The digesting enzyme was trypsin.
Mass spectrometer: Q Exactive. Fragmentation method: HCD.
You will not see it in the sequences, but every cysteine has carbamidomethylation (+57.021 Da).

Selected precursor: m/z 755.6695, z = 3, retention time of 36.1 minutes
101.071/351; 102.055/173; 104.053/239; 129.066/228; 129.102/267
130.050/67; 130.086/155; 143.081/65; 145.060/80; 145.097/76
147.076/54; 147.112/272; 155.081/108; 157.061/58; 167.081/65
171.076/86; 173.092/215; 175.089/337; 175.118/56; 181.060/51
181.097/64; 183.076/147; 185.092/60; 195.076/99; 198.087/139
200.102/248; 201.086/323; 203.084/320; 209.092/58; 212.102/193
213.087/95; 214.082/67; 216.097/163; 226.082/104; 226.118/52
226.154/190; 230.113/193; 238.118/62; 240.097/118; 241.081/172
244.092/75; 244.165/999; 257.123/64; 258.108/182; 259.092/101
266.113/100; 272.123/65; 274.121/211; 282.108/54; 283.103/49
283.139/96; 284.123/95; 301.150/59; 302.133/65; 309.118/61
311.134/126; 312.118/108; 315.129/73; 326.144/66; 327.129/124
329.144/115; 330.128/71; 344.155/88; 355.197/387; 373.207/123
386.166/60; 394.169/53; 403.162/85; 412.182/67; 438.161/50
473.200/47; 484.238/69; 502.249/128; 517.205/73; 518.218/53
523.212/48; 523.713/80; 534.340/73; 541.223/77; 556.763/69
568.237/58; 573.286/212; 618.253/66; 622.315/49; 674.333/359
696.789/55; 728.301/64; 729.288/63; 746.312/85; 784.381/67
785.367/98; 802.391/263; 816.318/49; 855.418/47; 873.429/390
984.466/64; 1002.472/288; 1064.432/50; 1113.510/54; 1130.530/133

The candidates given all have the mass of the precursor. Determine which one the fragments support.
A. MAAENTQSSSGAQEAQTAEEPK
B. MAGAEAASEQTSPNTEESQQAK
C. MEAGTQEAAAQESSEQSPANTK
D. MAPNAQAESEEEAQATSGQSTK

Option A, MAAENTQSSSGAQEAQTAEEPK.

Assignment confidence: almost certain, 99%
Matched peaks: y2 = 244.165; y8 = 873.429; y3-H2O = 355.197; y6 = 674.333; Imm-Q = 101.071; a2 = 175.089; AE internal = 201.086; b2 = 203.084; y9 = 1002.472; y1 = 147.112; y1-H2O = 129.102; y7 = 802.391; AQ internal = 200.102; Imm-M = 104.053; GA internal = 129.066; TA internal = 173.092; y5 = 573.286; b3 = 274.121; TQ-H2O internal = 212.102; TQ internal = 230.113; y2-H2O = 226.154; QE internal = 258.108; Imm-E = 102.055; EE-H2O internal = 241.081; NT internal = 216.097; y1-NH3 = 130.086; AE-H2O internal = 183.076; NT-H2O internal = 198.087; y10 = 1130.530; y4 = 502.249; AQE-H2O internal = 311.134; y3 = 373.207; QE-H2O internal = 240.097; AQE internal = 329.144; TA-H2O internal = 155.081; AEE-H2O internal = 312.118; EN-H2O internal = 226.082; EE internal = 259.092; y7-NH3 = 785.367; AQT-H2O internal = 283.139; TAE-H2O internal = 284.123; NTQ internal = 344.155; b7 = 746.312; b4 = 403.162; SG internal = 145.060; TA-CO internal = 145.097; EN internal = 244.092; AEN internal = 315.129; b5 = 517.205; AEE internal = 330.128; y10-H2O 2+ = 556.763; y4-H2O = 484.238; y7-H2O = 784.381; NTQ-H2O internal = 326.144; b6 = 618.253; TAE internal = 302.133; AA internal = 143.081; AAE internal = 272.123; y9-H2O = 984.466; b7-H2O = 728.301; GAQ internal = 257.123; b7-NH3 = 729.288; AAEN internal = 386.166; AQT internal = 301.150; y10-NH3 = 1113.510; b11 = 1064.432; b8-NH3 = 816.318; ENTQ internal = 473.200; y8-H2O = 855.418